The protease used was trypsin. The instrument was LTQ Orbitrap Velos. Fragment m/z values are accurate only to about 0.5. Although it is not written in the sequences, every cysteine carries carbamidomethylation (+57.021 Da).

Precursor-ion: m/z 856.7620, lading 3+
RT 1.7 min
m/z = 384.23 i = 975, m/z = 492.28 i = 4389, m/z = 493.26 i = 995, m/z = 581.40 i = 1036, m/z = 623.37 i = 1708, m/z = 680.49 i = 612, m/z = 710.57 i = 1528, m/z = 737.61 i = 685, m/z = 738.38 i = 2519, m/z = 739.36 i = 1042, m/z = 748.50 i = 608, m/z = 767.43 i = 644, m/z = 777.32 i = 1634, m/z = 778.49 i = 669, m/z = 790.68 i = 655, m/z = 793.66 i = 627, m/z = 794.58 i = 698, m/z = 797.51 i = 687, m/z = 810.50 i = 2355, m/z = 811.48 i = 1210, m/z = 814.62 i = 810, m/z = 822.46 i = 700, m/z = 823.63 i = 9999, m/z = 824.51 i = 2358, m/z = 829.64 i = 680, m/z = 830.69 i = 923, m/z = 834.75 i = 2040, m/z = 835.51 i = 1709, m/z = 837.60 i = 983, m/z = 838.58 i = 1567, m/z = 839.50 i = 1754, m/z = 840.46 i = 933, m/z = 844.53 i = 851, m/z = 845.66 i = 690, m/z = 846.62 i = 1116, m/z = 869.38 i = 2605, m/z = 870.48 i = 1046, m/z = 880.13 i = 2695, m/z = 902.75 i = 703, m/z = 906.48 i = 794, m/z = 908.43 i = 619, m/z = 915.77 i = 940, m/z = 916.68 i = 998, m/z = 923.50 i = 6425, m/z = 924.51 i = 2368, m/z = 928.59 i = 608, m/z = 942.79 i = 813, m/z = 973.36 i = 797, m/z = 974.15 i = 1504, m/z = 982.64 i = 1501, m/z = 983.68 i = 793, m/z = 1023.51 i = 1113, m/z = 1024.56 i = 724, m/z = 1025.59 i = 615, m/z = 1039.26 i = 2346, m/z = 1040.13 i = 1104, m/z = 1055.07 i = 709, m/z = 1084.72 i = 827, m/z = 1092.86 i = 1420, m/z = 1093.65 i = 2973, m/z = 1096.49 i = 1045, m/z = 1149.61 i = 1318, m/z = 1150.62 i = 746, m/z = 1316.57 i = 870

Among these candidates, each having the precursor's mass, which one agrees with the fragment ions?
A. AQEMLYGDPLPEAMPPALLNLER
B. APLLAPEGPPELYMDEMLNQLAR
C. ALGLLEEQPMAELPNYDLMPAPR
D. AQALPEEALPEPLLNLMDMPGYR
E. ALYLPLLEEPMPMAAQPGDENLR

D = AQALPEEALPEPLLNLMDMPGYR. A count of matched b and y ions gives 5 for A, 4 for B, 0 for C, 15 for D and 1 for E.

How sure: confident, 99%
Peaks accounted for:
823.63	y14++
923.50	b9
492.28	y4
880.13	y15++
869.38	y7
738.38	y6
924.51	b9 iso1
810.50	b8
1039.26	b19++
623.37	y5
710.57	y12++
982.64	y8
1149.61	b11 or y20++
811.48	b8 iso1
870.48	y7 iso1
1096.49	y9
493.26	y4 iso1
384.23	b4
915.77	y16++
814.62	y14-H2O++
983.68	y8 iso1
680.49	b13++